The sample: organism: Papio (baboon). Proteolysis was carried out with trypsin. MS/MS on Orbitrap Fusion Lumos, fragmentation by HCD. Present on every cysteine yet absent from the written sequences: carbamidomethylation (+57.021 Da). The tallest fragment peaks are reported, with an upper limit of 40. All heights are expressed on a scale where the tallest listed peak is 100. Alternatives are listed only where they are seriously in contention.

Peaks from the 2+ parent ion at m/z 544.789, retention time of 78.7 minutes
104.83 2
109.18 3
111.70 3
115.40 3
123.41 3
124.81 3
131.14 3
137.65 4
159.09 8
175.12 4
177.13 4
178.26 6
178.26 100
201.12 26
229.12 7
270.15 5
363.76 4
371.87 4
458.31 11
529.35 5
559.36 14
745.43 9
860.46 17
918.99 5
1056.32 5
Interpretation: DLDWTGLLR
ID confidence: high, 99%
PTMs: none; Molecular formula: C49H77N13O15; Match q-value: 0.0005; Observed mass: 1087.563 Da
Labelled peaks: 175.12 (y1+ +R), 458.31 (y4+ +GLL), 559.36 (y5+ +T), 745.43 (y6+ +W), 860.46 (y7+ +D), 229.12 (b2+ +DL), 201.12 (a2+), 159.09 (imm W)